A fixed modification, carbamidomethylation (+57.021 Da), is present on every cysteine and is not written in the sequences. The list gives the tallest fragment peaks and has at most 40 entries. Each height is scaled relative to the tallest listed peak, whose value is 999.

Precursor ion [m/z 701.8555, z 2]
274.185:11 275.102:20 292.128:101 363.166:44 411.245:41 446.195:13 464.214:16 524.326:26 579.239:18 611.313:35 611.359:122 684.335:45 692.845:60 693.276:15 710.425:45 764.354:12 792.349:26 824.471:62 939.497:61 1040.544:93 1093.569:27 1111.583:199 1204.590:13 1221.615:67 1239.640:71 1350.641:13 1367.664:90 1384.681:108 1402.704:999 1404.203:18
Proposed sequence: YQATDNVSLHVR [confident]
PTMs: none; Chemical formula: C60H95N19O20; Precursor mass error: -2.6 ppm; Share of listed intensity explained: 88%; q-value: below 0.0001; Source protein: TonB-dependent receptor (Amuc_1684, B2UM58); Neutral mass: 1401.696 Da
Annotation:
274.185	y2
275.102	b2-NH3
292.128	b2
363.166	b3
411.245	y3
464.214	b4
524.326	y4
579.239	b5
611.313	y11-H2O++
611.359	y5
692.845	precursor-H2O++
693.276	b6
710.425	y6
764.354	a7
792.349	b7
824.471	y7
939.497	y8
1040.544	y9
1093.569	y10-H2O
1111.583	y10
1221.615	y11-H2O
1239.640	y11
1402.704	precursor

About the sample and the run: This one is from Akkermansia muciniphila ATCC BAA-835. Experimental condition: strain: ATCC BAA-835; treatment: monoculture; medium: BHI base medium; material: cell pellet; time: 24 h. The proteins had been digested by trypsin. Spectrometer: timsTOF Pro.